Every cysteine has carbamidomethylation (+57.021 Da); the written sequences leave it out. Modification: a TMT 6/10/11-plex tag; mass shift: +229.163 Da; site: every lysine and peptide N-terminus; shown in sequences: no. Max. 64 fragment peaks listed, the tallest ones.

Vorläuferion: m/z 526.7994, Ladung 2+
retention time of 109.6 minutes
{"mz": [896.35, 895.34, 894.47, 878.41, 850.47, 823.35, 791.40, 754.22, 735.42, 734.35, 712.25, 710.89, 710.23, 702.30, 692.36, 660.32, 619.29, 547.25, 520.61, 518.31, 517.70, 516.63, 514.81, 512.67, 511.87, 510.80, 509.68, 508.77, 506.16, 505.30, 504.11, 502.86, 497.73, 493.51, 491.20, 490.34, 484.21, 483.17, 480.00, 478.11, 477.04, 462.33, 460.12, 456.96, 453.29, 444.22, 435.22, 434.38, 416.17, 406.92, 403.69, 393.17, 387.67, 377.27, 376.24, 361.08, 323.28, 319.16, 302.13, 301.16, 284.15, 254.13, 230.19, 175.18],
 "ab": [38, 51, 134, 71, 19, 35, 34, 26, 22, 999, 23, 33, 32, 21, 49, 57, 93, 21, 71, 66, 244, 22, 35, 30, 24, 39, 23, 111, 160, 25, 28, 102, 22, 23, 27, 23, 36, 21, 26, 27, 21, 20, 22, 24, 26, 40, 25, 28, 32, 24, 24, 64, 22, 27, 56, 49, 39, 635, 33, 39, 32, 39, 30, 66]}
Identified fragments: [(175.18, "y1 +R"), (319.16, "y3 +GS"), (547.25, "y5 +ID"), (660.32, "y6 +L"), (393.17, "b1 +Y"), (506.16, "b2 +L"), (619.29, "b3 +I"), (734.35, "b4 +D"), (791.40, "b5 +G"), (878.41, "b6 +S"), (416.17, "y4-H2O"), (850.47, "a6"), (517.70, "prec-H2O++"), (735.42, "b4 isotope")]
Top hit: YLIDGSR
Probability correct: 0.99
Modified residues: only the fixed ones
Formula: C44[13C]4H78N11[15N]O14
Calculated mass: 1051.5865 Da
Intensity explained: 58%
Bonds covered: 6 of 6
Precursor neutral mass: 1051.584 Da
Specificity: one end was not made by the enzyme

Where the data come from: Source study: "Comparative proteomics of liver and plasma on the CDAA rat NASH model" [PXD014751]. The biological source of the sample is Rattus norvegicus. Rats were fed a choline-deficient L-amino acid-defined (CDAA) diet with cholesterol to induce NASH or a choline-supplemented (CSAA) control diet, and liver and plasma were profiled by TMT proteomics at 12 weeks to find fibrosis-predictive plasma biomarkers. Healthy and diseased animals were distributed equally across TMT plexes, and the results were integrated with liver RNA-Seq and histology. Experimental condition: strain: Han Wistar (RjHan:WI); time: 12 weeks on diet; diet: CDAA and CSAA animals mixed in one TMT plex. Digestion: trypsin. For these measurements the instrument was Orbitrap Fusion Lumos and fragmentation was done by CID. Fragment tolerance: 0.5 m/z.